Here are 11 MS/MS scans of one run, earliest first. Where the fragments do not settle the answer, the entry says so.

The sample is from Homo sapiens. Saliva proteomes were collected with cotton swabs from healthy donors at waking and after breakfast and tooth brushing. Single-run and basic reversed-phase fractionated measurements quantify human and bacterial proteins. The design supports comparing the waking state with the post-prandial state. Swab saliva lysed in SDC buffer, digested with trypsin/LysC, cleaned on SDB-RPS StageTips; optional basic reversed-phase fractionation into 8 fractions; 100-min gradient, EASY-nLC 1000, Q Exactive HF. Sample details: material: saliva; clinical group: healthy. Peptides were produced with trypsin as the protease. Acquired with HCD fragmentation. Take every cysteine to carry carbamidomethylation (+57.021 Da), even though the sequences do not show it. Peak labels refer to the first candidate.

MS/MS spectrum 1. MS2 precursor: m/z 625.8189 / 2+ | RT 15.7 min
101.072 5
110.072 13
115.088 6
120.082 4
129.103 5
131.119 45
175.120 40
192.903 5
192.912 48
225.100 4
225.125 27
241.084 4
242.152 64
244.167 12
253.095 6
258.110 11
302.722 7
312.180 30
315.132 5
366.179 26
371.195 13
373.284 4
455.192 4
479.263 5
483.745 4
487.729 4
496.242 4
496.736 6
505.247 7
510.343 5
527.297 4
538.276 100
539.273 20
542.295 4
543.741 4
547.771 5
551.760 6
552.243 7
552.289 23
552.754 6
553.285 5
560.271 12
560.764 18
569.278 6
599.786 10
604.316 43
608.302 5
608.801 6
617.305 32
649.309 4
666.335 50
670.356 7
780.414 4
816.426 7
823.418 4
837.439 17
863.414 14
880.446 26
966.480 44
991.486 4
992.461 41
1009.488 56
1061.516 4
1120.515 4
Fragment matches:
175.120  y1
312.180  y2
538.276  y4
666.335  y5
823.418  y6
880.446  y7
1009.488  y8
505.247  y8 2+
569.278  y9 2+
242.152  b2
371.195  b3
649.309  y5-NH3
863.414  y7-NH3
992.461  y8-NH3
496.242  y8-H2O 2+
496.736  y8-NH3 2+
1120.515  y9-NH3
560.271  y9-H2O 2+
560.764  y9-NH3 2+
225.125  b2-NH3
617.305  precursor-NH3 2+
258.110  int(QE)
315.132  int(QEG)
101.072  immonium Q
110.072  immonium H
Putative IDs:
#1 LQEGR[Deamidated]QPEHR, high, 98%

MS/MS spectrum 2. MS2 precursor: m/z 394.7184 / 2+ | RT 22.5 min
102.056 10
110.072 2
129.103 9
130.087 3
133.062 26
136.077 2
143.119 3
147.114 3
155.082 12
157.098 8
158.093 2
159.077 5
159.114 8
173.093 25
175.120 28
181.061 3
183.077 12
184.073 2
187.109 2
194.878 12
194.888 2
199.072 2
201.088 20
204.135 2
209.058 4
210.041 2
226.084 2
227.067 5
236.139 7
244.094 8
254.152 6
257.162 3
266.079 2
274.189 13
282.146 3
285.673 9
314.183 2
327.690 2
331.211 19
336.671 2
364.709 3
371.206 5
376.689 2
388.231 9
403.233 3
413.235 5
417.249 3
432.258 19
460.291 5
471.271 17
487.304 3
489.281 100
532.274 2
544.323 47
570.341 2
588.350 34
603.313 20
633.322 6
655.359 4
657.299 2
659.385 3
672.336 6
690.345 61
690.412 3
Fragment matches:
175.120  y1
274.189  y2
331.211  y3
432.258  y4
489.281  y5
588.350  y6
659.385  y7
201.088  b2
158.093  y1-NH3
257.162  y2-NH3
314.183  y3-NH3
471.271  y5-H2O
236.139  y5-H2O 2+
570.341  y6-H2O
285.673  y6-H2O 2+
183.077  b2-H2O
282.146  b3-H2O
102.056  a1
173.093  a2
129.103  int(VG-CO)
157.098  int(VG)
159.077  int(GT)
Putative IDs:
#1 EAVGTGVR, high, 99%

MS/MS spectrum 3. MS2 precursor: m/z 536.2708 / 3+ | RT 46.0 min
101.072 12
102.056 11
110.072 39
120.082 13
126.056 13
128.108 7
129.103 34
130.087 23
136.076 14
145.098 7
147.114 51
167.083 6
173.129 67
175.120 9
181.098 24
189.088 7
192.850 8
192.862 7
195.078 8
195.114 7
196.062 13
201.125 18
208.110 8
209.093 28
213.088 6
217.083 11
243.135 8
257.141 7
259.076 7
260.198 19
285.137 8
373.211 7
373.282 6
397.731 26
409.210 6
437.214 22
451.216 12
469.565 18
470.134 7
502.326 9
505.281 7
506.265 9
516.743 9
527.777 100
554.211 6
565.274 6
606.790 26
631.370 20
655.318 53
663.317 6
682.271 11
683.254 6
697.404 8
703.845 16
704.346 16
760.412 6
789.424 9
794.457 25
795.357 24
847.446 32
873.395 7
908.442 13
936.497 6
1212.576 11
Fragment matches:
147.114  y1
663.317  y5
451.216  y7 2+
1212.576  y10
606.790  y10 2+
655.318  y11 2+
437.214  y11 3+
703.845  y12 2+
469.565  y12 3+
201.125  b2
129.103  y1-H2O
130.087  y1-NH3
789.424  b8-H2O
527.777  b10-H2O 2+
173.129  a2
189.088  int(N[Deamidated]T-CO)
195.114  int(PP)
217.083  int(N[Deamidated]T)
409.210  int(PPVN[Deamidated])
506.265  int(PPPVN[Deamidated])
101.072  immonium Q
102.056  immonium E
110.072  immonium H
704.346  y12 2+ isotope
Putative IDs:
#1 TVPPPVN[Deamidated]THQEQMK, fairly high, 90%

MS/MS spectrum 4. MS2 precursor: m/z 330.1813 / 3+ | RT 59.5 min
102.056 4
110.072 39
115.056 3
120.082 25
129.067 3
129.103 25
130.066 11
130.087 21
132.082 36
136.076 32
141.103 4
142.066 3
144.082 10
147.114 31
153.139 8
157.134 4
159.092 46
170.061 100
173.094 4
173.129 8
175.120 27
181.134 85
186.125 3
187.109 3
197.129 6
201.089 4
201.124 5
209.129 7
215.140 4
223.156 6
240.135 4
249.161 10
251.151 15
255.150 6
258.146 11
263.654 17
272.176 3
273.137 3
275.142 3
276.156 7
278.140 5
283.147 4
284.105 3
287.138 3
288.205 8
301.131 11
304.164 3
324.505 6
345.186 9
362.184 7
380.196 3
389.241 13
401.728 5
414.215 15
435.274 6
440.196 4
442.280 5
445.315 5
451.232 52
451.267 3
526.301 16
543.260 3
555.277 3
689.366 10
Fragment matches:
147.114  y1
276.156  y2
389.241  y3
526.301  y4
263.654  y4 2+
689.366  y5
345.186  y5 2+
401.728  y6 2+
129.103  y1-H2O
130.087  y1-NH3
258.146  y2-H2O
272.176  a2
324.505  precursor-NH3 3+
362.184  int(HLE-H2O)
380.196  int(HLE)
414.215  int(LYH)
543.260  int(YHLE)
102.056  immonium E
110.072  immonium H
136.076  immonium Y
159.092  immonium W
Putative IDs:
#1 WLYHLEK, high, 99%

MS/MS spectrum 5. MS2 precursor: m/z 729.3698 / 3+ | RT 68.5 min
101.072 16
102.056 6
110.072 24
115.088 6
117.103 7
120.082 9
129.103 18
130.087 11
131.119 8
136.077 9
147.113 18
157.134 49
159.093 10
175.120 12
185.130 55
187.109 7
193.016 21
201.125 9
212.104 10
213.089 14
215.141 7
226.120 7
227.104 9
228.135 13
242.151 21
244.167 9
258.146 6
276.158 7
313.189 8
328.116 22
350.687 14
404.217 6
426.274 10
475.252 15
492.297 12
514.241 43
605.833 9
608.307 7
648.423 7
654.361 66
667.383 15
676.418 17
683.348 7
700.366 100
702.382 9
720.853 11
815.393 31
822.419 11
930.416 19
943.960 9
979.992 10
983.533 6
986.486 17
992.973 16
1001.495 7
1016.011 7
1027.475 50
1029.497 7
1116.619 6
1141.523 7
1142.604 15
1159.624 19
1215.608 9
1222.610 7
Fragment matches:
147.113  y1
276.158  y2
404.217  y3
475.252  y4
700.366  y6
350.687  y6 2+
815.393  y7
930.416  y8
1027.475  y9
514.241  y9 2+
1001.495  y17 2+
185.130  b2
426.274  b4
676.418  b6
1159.624  b10
129.103  y1-H2O
130.087  y1-NH3
258.146  y2-H2O
992.973  y17-NH3 2+
1142.604  b10-NH3
157.134  a2
648.423  a6
213.089  int(PD)
226.120  int(PQ)
242.151  int(LQ)
313.189  int(ALQ)
328.116  int(N[Deamidated]PD)
492.297  int(LQLH)
101.072  immonium Q
102.056  immonium E
110.072  immonium H
Putative IDs:
#1 LALQLHPDRN[Deamidated]PDDPQAQEK, low, 55%
#2 LALQLHPDR[Deamidated]NPDDPQAQEK, low, 45%
The site of the modification is ambiguous.

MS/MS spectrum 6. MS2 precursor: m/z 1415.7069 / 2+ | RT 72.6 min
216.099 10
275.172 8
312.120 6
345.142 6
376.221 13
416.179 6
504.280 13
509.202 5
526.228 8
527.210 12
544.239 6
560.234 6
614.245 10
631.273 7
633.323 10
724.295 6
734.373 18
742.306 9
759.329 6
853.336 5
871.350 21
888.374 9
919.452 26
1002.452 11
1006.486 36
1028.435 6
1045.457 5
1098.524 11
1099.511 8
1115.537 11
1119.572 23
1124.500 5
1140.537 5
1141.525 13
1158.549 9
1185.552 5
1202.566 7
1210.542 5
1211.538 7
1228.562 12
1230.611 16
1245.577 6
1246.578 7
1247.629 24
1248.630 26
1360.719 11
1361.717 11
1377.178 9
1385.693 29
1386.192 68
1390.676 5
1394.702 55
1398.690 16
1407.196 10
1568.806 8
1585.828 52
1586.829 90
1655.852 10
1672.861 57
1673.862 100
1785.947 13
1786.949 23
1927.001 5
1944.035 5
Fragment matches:
275.172  y2
376.221  y3
504.280  y4
633.323  y5
734.373  y6
919.452  y8
1006.486  y9
1119.572  y10
1247.629  y11
1360.719  y12
1585.828  y14
1672.861  y15
1785.947  y16
416.179  b4
544.239  b5
631.273  b6
759.329  b7
888.374  b8
1045.457  b9
1158.549  b10
1245.577  b11
1230.611  y11-NH3
1568.806  y14-NH3
312.120  b3-NH3
526.228  b5-H2O
527.210  b5-NH3
614.245  b6-NH3
742.306  b7-NH3
871.350  b8-NH3
1028.435  b9-NH3
1140.537  b10-H2O
1141.525  b10-NH3
1407.196  precursor-NH3 2+
216.099  int(SQ)
345.142  int(ESQ)
1246.578  b11 isotope
1248.630  y11 isotope
1361.717  y12 isotope
1586.829  y14 isotope
1673.862  y15 isotope
1786.949  y16 isotope
Putative IDs:
#1 QAESQSQER[Deamidated]ISPQIQLSGQTEQTQK, high, 99%

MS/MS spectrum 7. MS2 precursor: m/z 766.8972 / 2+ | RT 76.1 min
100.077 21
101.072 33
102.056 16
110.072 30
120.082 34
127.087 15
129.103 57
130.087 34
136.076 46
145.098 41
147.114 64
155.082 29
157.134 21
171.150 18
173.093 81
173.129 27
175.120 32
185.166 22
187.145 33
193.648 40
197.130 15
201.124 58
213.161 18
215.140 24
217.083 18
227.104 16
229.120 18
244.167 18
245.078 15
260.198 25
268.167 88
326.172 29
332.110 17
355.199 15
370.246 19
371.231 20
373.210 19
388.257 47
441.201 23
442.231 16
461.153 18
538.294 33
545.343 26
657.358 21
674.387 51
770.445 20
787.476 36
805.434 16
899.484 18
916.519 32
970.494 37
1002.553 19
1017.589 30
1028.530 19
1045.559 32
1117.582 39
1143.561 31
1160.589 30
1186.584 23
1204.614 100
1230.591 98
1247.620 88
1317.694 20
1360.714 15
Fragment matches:
147.114  y1
260.198  y2
545.343  y4
674.387  y5
787.476  y6
916.519  y7
1045.559  y8
1160.589  y9
1247.620  y10
1360.714  y11
173.093  b2
373.210  b4
129.103  y1-H2O
130.087  y1-NH3
371.231  y3-H2O
657.358  y5-NH3
770.445  y6-NH3
899.484  y7-NH3
1028.530  y8-NH3
1143.561  y9-NH3
1230.591  y10-NH3
155.082  b2-H2O
268.167  b3-H2O
355.199  b4-H2O
145.098  a2
173.129  int(IS-CO)
187.145  int(TI-CO)
197.130  int(TI-H2O)
201.124  int(IS)
215.140  int(TI)
217.083  int(DE-CO)
245.078  int(DE)
332.110  int(SDE)
461.153  int(SDEE)
102.056  immonium E
Putative IDs:
#1 ATISDEEIERQ[Deamidated]LK, fairly high, 85%
#2 ATISDEEIER[Deamidated]QLK, very low, 15%
The site of the modification is ambiguous.

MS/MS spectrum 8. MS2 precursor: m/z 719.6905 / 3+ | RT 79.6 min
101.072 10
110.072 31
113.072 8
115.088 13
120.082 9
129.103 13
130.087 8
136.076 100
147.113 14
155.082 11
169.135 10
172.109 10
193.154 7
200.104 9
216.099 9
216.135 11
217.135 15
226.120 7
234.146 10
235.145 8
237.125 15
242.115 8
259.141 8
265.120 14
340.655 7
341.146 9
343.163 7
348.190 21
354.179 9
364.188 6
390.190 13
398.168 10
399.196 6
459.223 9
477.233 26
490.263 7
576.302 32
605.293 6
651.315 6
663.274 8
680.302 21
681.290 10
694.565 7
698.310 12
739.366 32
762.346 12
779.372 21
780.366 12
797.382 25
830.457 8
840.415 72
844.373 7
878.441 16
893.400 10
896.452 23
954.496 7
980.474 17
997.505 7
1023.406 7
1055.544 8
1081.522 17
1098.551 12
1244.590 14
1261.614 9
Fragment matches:
147.113  y1
234.146  y2
348.190  y3
477.233  y4
576.302  y5
739.366  y6
840.415  y7
997.505  y8
1098.551  y9
1261.614  y10
200.104  b2
354.179  b4
698.310  b7
797.382  b8
896.452  b9
129.103  y1-H2O
130.087  y1-NH3
216.135  y2-H2O
459.223  y4-H2O
980.474  y8-NH3
1081.522  y9-NH3
1244.590  y10-NH3
680.302  b7-H2O
681.290  b7-NH3
779.372  b8-H2O
878.441  b9-H2O
101.072  a1
172.109  a2
155.082  int(GP)
226.120  int(PQ)
237.125  int(YT-CO)
259.141  int(TR[Deamidated])
265.120  int(YT)
341.146  int(PQD)
343.163  int(VEN)
364.188  int(VYT)
398.168  int(GPQD)
136.076  immonium Y
Putative IDs:
#1 QAGPQDTVVYTR[Deamidated]TYVENSK, high, 99%

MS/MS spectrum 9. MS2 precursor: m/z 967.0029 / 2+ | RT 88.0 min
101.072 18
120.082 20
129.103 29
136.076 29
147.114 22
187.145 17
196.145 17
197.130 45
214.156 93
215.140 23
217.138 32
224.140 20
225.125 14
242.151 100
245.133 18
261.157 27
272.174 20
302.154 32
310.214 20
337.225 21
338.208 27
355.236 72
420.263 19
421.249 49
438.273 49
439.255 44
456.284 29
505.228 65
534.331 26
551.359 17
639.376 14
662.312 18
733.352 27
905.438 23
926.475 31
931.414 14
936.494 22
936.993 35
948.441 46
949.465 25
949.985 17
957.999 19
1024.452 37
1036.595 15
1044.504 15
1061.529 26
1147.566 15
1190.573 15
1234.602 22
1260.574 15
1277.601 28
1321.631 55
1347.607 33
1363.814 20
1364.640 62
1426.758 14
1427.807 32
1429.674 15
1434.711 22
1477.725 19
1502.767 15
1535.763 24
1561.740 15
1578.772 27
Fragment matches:
147.114  y1
261.157  y2
505.228  y4
662.312  y5
733.352  y6
948.441  y8
1061.529  y9
1190.573  y10
1277.601  y11
1364.640  y12
1477.725  y13
1578.772  y14
242.151  b2
355.236  b3
456.284  b4
129.103  y1-H2O
931.414  y8-NH3
1044.504  y9-NH3
1260.574  y11-NH3
1347.607  y12-NH3
1561.740  y14-NH3
224.140  b2-H2O
225.125  b2-NH3
337.225  b3-H2O
338.208  b3-NH3
438.273  b4-H2O
439.255  b4-NH3
551.359  b5-H2O
639.376  b6-NH3
101.072  a1
214.156  a2
957.999  precursor-H2O 2+
187.145  int(LT-CO)
197.130  int(LT-H2O)
215.140  int(LT)
Putative IDs:
#1 QLLTLSSELSQAR[Deamidated]DENK, fairly high, 90%
#2 QLLTLSSELSQARDEN[Deamidated]K, very low, 5%
The site of the modification is ambiguous.

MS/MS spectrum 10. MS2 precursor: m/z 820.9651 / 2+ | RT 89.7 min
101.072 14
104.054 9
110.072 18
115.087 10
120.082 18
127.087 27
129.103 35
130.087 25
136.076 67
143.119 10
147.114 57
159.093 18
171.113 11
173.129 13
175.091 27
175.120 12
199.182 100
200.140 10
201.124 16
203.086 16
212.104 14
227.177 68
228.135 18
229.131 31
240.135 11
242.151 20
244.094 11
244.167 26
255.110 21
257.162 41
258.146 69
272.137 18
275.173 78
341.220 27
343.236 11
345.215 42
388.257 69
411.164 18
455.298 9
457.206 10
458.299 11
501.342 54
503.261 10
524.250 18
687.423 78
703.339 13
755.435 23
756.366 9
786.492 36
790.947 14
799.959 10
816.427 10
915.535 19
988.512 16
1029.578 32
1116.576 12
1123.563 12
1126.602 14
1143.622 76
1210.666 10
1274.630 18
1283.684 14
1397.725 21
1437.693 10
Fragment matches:
147.114  y1
275.173  y2
388.257  y3
501.342  y4
687.423  y5
786.492  y6
915.535  y7
1029.578  y8
1143.622  y9
227.177  b2
341.220  b3
129.103  y1-H2O
130.087  y1-NH3
257.162  y2-H2O
258.146  y2-NH3
1126.602  y9-NH3
1283.684  y10-NH3
1397.725  y11-NH3
1123.563  b9-NH3
199.182  a2
200.140  int(LN-CO)
228.135  int(LN)
242.151  int(IQ)
244.094  int(NE)
272.137  int(NR[Deamidated])
457.206  int(NNEV)
101.072  immonium Q
159.093  immonium W
Putative IDs:
#1 LLNR[Deamidated]NNEVWLIQK, high, 99%

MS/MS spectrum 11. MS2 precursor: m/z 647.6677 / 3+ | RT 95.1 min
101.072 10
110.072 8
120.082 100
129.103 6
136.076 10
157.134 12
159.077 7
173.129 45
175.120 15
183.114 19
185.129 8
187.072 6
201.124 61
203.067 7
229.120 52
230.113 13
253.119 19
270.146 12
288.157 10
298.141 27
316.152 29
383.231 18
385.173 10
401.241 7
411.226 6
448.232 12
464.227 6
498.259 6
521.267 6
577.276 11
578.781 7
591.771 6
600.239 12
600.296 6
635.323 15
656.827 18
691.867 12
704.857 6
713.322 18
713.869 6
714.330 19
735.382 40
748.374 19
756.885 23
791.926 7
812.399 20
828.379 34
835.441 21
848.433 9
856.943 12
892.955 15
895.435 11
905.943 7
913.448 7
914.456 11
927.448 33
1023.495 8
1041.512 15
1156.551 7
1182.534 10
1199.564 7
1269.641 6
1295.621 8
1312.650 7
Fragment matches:
175.120  y1
448.232  y3
577.276  y4
714.330  y5
828.379  y6
927.448  y7
464.227  y7 2+
1199.564  y9
1312.650  y10
656.827  y10 2+
756.885  y12 2+
856.943  y14 2+
914.456  y15 2+
229.120  b2
316.152  b3
1182.534  y9-NH3
591.771  y9-NH3 2+
1295.621  y10-NH3
704.857  y11-NH3 2+
748.374  y12-NH3 2+
848.433  y14-NH3 2+
905.943  y15-NH3 2+
298.141  b3-H2O
411.226  b4-H2O
498.259  b5-H2O
201.124  a2
288.157  a3
203.067  int(DS)
401.241  int(SLSI)
110.072  immonium H
Putative IDs:
#1 LDSLSILDR[Deamidated]VNHESWR, fairly high, 95%